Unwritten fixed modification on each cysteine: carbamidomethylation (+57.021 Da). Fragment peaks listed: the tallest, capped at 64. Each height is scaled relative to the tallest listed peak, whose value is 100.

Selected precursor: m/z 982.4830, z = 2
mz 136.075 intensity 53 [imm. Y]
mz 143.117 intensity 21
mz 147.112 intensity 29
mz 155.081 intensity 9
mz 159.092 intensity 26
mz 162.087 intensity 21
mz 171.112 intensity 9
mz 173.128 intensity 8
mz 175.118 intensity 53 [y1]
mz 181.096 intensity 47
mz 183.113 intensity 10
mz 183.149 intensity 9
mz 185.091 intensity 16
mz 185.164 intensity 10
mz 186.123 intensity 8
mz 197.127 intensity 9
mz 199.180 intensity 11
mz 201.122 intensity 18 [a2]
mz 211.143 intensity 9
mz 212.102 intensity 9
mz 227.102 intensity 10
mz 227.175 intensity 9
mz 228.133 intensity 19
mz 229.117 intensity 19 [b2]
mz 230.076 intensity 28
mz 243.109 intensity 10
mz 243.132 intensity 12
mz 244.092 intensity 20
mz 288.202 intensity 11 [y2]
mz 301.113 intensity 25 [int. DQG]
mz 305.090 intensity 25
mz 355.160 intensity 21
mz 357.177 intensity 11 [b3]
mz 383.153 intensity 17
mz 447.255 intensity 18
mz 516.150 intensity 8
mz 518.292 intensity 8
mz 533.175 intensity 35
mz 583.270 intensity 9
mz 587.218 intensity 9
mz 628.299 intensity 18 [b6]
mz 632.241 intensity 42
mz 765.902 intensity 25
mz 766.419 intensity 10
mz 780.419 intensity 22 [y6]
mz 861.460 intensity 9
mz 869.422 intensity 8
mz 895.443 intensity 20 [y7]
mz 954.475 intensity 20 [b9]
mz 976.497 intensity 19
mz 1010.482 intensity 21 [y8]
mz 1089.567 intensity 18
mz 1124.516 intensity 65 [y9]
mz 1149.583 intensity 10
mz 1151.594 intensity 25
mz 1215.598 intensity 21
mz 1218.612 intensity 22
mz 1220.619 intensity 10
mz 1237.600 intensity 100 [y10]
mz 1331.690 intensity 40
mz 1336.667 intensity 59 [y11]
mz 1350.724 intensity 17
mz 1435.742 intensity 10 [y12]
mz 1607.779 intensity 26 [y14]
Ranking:
- LDQGDVVLNDDEVTYLR | very strong, 99%
Theoretical neutral mass: 1962.9535 Da
Bonds covered: 11 of 16
Source protein: Small ribosomal subunit protein mS29 (PTTT1_LOCUS7219, A0A8J9WZL6)
Location: 599-615
Organism: Phaeodactylum tricornutum
Precursor neutral mass: 1962.951 Da
Residues whose order the peaks leave open: L1-D2, G4-D5, E12-Y15

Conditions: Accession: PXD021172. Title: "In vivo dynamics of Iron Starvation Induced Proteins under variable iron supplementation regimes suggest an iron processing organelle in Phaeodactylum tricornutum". This sample is of Phaeodactylum tricornutum origin. The sample: material: cells. Protease: trypsin. The peptides were measured on Q Exactive Plus.